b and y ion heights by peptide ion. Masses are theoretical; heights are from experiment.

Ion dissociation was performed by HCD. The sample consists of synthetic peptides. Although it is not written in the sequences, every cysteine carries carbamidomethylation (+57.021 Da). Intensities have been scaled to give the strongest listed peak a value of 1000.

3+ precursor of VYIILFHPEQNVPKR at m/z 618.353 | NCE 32
- 175.119 ... 173 [y(1)]
- 263.139 ... 521 [b(2)]
- 376.223 ... 117 [b(3)]
- 400.267 ... 141 [y(3)]
- 484.270 ... 185 [y(8)²⁺]
- 489.307 ... 21 [b(4)]
- 499.335 ... 24 [y(4)]
- 552.799 ... 323 [y(9)²⁺]
- 613.378 ... 28 [y(5)]
- 626.333 ... 208 [y(10)²⁺]
- 682.875 ... 384 [y(11)²⁺]
- 739.417 ... 638 [y(12)²⁺]
- 741.437 ... 56 [y(6)]
- 795.959 ... 766 [y(13)²⁺]
- 870.479 ... 63 [y(7)]
- 877.491 ... 217 [y(14)²⁺]
- 967.532 ... 1000 [y(8)]
- 1104.591 ... 169 [y(9)]
- 1251.659 ... 68 [y(10)]
- 1364.743 ... 35 [y(11)]

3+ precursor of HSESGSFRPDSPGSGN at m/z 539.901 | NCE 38
- 133.061 ... 1000 [y(1)]
- 190.082 ... 285 [y(2)]
- 225.098 ... 550 [b(2)]
- 277.114 ... 60 [y(3)]
- 334.136 ... 16 [y(4)]
- 354.141 ... 67 [b(3)]
- 431.188 ... 104 [y(5)]
- 441.173 ... 42 [b(4)]
- 444.702 ... 91 [b(8)²⁺]
- 498.194 ... 23 [b(5)]
- 518.221 ... 26 [y(6)]
- 550.741 ... 432 [b(10)²⁺]
- 594.257 ... 567 [b(11)²⁺]
- 642.784 ... 28 [b(12)²⁺]
- 671.295 ... 216 [b(13)²⁺]
- 697.303 ... 35 [y(14)²⁺]
- 714.811 ... 79 [b(14)²⁺]
- 743.321 ... 52 [b(15)²⁺]
- 888.396 ... 29 [b(8)]
- 1100.476 ... 55 [b(10)]
- 1177.523 ... 19 [y(12)]
- 1187.508 ... 28 [b(11)]
- 1264.555 ... 37 [y(13)]

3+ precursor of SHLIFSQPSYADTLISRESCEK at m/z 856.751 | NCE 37
- 147.113 ... 122 [y(1)]
- 225.098 ... 1000 [b(2)]
- 338.182 ... 734 [b(3)]
- 436.186 ... 49 [y(3)]
- 451.266 ... 136 [b(4)]
- 598.335 ... 60 [b(5)]
- 611.808 ... 54 [y(10)²⁺]
- 813.425 ... 56 [b(7)]
- 878.415 ... 108 [y(15)²⁺]
- 895.394 ... 176 [y(7)]
- 1008.478 ... 157 [y(8)]
- 1121.562 ... 104 [y(9)]
- 1222.610 ... 171 [y(10)]
- 1337.637 ... 144 [y(11)]
- 1346.638 ... 46 [b(12)]
- 1408.674 ... 137 [y(12)]
- 1658.769 ... 56 [y(14)]
- 1755.822 ... 153 [y(15)]

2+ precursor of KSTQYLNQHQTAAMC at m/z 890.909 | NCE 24
- 179.048 ... 124 [y(1)]
- 310.089 ... 187 [y(2)]
- 381.126 ... 56 [y(3)]
- 445.241 ... 35 [b(4)]
- 452.163 ... 52 [y(4)]
- 553.211 ... 79 [y(5)]
- 608.304 ... 30 [b(5)]
- 614.807 ... 72 [b(10)²⁺]
- 665.331 ... 92 [b(11)²⁺]
- 681.269 ... 59 [y(6)]
- 700.849 ... 386 [b(12)²⁺]
- 721.388 ... 78 [b(6)]
- 736.368 ... 956 [b(13)²⁺]
- 801.888 ... 1000 [b(14)²⁺]
- 818.328 ... 73 [y(7)]
- 826.861 ... 46 [y(14)²⁺]
- 835.431 ... 30 [b(7)]
- 963.489 ... 73 [b(8)]
- 1060.430 ... 124 [y(9)]
- 1100.548 ... 114 [b(9)]
- 1173.514 ... 60 [y(10)]
- 1228.607 ... 98 [b(10)]
- 1329.655 ... 35 [b(11)]
- 1336.577 ... 52 [y(11)]
- 1400.692 ... 43 [b(12)]
- 1471.729 ... 55 [b(13)]

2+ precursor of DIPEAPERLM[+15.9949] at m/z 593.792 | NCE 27
- 166.053 ... 8 [y(1)]
- 229.118 ... 24 [b(2)]
- 279.137 ... 4 [y(2)]
- 326.171 ... 4 [b(3)]
- 331.171 ... 6 [y(5)²⁺]
- 366.689 ... 10 [y(6)²⁺]
- 435.238 ... 4 [y(3)]
- 455.214 ... 5 [b(4)]
- 479.737 ... 1000 [y(8)²⁺]
- 526.251 ... 15 [b(5)]
- 536.279 ... 2 [y(9)²⁺]
- 564.281 ... 4 [y(4)]
- 661.334 ... 208 [y(5)]
- 732.371 ... 166 [y(6)]
- 861.413 ... 60 [y(7)]
- 958.466 ... 116 [y(8)]
- 1021.531 ... 2 [b(9)]

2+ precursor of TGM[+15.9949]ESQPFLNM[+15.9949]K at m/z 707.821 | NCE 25
- 147.113 ... 31 [y(1)]
- 159.076 ... 10 [b(2)]
- 294.148 ... 85 [y(2)]
- 306.112 ... 102 [b(3)]
- 408.191 ... 253 [y(3)]
- 435.154 ... 147 [b(4)]
- 521.275 ... 137 [y(4)]
- 522.186 ... 65 [b(5)]
- 628.786 ... 121 [y(10)²⁺]
- 650.245 ... 234 [b(6)]
- 657.297 ... 37 [y(11)²⁺]
- 668.344 ... 45 [y(5)]
- 765.396 ... 1000 [y(6)]
- 893.455 ... 89 [y(7)]
- 894.366 ... 42 [b(8)]
- 980.487 ... 249 [y(8)]
- 1007.450 ... 80 [b(9)]
- 1109.530 ... 180 [y(9)]
- 1121.493 ... 22 [b(10)]
- 1268.529 ... 23 [b(11)]

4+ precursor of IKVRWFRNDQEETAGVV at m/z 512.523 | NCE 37
- 118.086 ... 809 [y(1)]
- 217.155 ... 46 [y(2)]
- 242.186 ... 30 [b(2)]
- 491.597 ... 50 [b(11)³⁺]
- 534.611 ... 52 [b(12)³⁺]
- 568.294 ... 38 [b(13)³⁺]
- 608.341 ... 574 [b(9)²⁺]
- 672.370 ... 187 [b(10)²⁺]
- 736.891 ... 465 [b(11)²⁺]
- 801.413 ... 549 [b(12)²⁺]
- 851.937 ... 334 [b(13)²⁺]
- 887.455 ... 108 [b(14)²⁺]
- 915.966 ... 1000 [b(15)²⁺]

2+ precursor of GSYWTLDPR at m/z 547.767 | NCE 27
- 145.061 ... 16 [b(2)]
- 175.119 ... 19 [y(1)]
- 272.172 ... 1000 [y(2)]
- 308.124 ... 56 [b(3)]
- 387.199 ... 48 [y(3)]
- 394.208 ... 38 [y(6)²⁺]
- 475.740 ... 25 [y(7)²⁺]
- 494.203 ... 56 [b(4)]
- 500.283 ... 93 [y(4)]
- 519.256 ... 30 [y(8)²⁺]
- 595.251 ... 33 [b(5)]
- 601.330 ... 447 [y(5)]
- 708.335 ... 10 [b(6)]
- 787.410 ... 342 [y(6)]
- 823.362 ... 16 [b(7)]
- 950.473 ... 37 [y(7)]

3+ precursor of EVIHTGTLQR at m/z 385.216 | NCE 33
- 175.119 ... 497 [y(1)]
- 208.634 ... 38 [y(3)²⁺]
- 229.118 ... 19 [b(2)]
- 303.178 ... 1000 [y(2)]
- 406.722 ... 247 [y(7)²⁺]
- 416.262 ... 577 [y(3)]
- 463.264 ... 31 [y(8)²⁺]
- 517.309 ... 176 [y(4)]
- 574.331 ... 329 [y(5)]
- 675.378 ... 667 [y(6)]
- 812.437 ... 50 [y(7)]